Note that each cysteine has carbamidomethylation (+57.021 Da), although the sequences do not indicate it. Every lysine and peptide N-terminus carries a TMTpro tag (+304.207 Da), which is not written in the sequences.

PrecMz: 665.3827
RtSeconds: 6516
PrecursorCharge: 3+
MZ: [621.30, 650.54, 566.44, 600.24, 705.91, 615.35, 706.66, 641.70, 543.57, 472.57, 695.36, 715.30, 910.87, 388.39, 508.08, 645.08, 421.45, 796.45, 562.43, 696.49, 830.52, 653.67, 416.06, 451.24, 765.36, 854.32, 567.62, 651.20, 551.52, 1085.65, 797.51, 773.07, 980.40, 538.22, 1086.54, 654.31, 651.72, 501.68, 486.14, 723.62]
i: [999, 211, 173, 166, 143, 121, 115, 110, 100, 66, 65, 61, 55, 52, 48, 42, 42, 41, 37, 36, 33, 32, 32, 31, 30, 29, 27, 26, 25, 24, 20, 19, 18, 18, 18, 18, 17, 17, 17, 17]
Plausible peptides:
  PVINIEDLTEKD | 0.90
Elemental formula: C76[13C]14H150N16[15N]4O29
Calculated mass: 1993.1229 Da
Error: +1.7 ppm
Backbone bonds with an ion: 5 of 11
Organism: Mus musculus
Observed mass: 1993.126 Da
Termini: one end was not made by the enzyme
Labelled peaks: y2 at 566.44, y3 at 695.36, y4 at 796.45, b7 at 1085.65, b7++ at 543.57, b8++ at 600.24, b9++ at 650.54, b11+++ at 621.30, b9-H2O++ at 641.70, b10-H2O++ at 705.91, y2 isotope at 567.62, y3 isotope at 696.49, y4 isotope at 797.51, b7 isotope at 1086.54

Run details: Taxon: Mus musculus. Digestion enzyme: trypsin. How were the spectra acquired? On Orbitrap Eclipse, using CID. Fragment tolerance: 0.5 m/z.